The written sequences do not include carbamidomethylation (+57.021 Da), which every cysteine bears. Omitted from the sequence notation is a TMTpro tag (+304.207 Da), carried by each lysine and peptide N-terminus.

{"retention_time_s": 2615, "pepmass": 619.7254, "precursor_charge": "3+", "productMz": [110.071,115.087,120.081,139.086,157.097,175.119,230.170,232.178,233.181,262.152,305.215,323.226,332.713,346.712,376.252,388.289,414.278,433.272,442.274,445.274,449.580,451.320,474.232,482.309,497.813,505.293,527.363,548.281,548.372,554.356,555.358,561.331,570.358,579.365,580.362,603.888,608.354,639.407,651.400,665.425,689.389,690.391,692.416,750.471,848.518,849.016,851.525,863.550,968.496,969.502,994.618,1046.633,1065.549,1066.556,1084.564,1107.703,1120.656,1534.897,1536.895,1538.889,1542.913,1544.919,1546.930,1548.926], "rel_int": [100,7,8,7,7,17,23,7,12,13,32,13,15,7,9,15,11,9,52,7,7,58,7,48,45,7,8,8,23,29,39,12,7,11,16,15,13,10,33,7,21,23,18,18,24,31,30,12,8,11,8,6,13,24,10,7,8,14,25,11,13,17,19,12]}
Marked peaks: 451.320 is y1+ | 580.362 is y2+ | 651.400 is y3+ | 750.471 is y4+ | 863.550 is y5+ | 1120.656 is y7+ | 994.618 is b3+ | 497.813 is b3++ | 1107.703 is b4+ | 554.356 is b4++ | 603.888 is b5++ | 639.407 is b6++ | 305.215 is tag ion
Best hit: KQEIVAEK (99%)
PTMs: only the fixed ones
Intensity explained: 25%
Backbone bonds with an ion: 6 of 7
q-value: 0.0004

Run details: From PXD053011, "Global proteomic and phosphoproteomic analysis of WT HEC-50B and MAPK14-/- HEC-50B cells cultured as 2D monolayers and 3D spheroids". Taxonomy: Homo sapiens. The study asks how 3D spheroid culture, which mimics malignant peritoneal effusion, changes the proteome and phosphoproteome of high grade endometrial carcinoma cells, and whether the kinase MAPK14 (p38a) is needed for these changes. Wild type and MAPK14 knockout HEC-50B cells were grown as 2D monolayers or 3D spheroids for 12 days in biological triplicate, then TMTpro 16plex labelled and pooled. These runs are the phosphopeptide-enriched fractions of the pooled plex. Conditions of this sample: strain: HEC-50B; material: cells; time: 12 days culture; extract: phosphopeptides (Fe-NTA enrichment); mixed conditions: wild type and MAPK14 knockout, 2D monolayer and 3D spheroid; fraction: 2. Cleaved with trypsin. Tandem mass spectra were obtained on Orbitrap Exploris 480 by means of HCD fragmentation.